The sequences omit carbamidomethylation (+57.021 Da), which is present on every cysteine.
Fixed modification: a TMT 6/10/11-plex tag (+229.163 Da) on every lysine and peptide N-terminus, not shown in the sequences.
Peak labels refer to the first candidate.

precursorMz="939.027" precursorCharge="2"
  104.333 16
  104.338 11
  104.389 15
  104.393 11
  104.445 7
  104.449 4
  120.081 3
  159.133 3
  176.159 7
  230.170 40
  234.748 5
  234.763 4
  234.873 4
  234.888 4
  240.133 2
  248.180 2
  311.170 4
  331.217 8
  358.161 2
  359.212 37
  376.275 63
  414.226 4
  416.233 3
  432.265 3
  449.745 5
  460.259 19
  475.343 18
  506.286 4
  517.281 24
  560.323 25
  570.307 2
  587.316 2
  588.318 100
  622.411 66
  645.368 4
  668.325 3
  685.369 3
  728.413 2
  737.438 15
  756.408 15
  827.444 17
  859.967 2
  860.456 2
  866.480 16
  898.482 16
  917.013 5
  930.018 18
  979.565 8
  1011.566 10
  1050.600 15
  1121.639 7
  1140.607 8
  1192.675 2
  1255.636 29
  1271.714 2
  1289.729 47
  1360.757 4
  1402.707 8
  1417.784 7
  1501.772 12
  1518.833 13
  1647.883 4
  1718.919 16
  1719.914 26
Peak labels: 376.28 y1 +K, 475.34 y2 +V, 622.41 y3 +F, 737.44 y4 +D, 866.48 y5 +E, 979.57 y6 +I, 1050.60 y7 +A, 1121.64 y8 +A, 1192.68 y9 +A, 1289.73 y10 +P, 645.37 y10++, 1360.76 y11 +A, 1417.78 y12 +G, 1518.83 y13 +T, 359.21 b1 +E, 460.26 b2 +T, 517.28 b3 +G, 588.32 b4 +A, 685.37 b5 +P, 756.41 b6 +A, 827.44 b7 +A, 898.48 b8 +A, 1011.57 b9 +I, 1140.61 b10 +E, 1255.64 b11 +D, 1402.71 b12 +F, 1501.77 b13 +V, 1271.71 y10-H2O, 570.31 b4-H2O, 331.22 a1, 432.27 a2, 560.32 a4, 728.41 a6, 930.02 p-H2O++, 240.13 internal-APA, 311.17 internal-APAA, 358.16 internal-IED, 120.08 F immonium, 230.17 cleaved tag
Candidate sequences:
1. ETGAPAAAIEDFVK - 99%
Matched intensity: 80% | Backbone bonds with an ion: 13 of 13 | Observed mass: 1876.039 Da | Stretches of unproven order: none

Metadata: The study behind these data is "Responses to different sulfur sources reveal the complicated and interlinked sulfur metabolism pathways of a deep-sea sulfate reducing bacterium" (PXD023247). Sample species: Oceanidesulfovibrio marinus. Enzyme used for proteolysis: trypsin. The fragmentation method was HCD, and the measurements were made on Q Exactive Plus.